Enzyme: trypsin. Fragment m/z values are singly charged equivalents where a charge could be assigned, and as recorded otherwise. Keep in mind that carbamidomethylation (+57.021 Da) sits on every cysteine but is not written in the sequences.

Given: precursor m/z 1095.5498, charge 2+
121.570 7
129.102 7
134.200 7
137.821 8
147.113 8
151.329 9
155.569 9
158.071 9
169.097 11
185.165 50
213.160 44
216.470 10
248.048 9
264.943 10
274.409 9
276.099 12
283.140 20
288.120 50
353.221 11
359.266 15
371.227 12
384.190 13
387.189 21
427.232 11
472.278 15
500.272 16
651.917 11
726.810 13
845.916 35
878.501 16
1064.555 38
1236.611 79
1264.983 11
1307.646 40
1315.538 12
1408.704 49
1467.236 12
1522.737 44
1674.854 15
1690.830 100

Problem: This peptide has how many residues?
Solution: 21 residues in total.

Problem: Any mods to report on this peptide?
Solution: No reportable modification.

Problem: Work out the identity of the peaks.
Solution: 147.11 -> y1, 359.27 -> y3, 878.50 -> y7, 1064.56 -> y9, 1236.61 -> y11, 1307.65 -> y12, 1408.70 -> y13, 1522.74 -> y14, 1690.83 -> y16, 845.92 -> y16(2+), 213.16 -> b2, 371.23 -> b4, 500.27 -> b5, 129.10 -> y1-18, 353.22 -> b4-18, 185.17 -> a2, 472.28 -> a5, 169.10 -> internal PA, 283.14 -> internal PAN, 288.12 -> internal TGE, 384.19 -> internal PANT

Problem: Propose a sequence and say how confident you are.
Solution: VITGEPANTAGDADNLYEVLK
Posterior probability: 99%
Other contenders: nothing close

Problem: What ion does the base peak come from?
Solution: What appears at m/z 1690.830 is y16, namely the last 16 residues (PANTAGDADNLYEVLK), charge 1+.

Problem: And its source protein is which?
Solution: Myophilin-like (LOC113500474, A0A7E5W9D7, Trichoplusia ni), residues 37 to 57.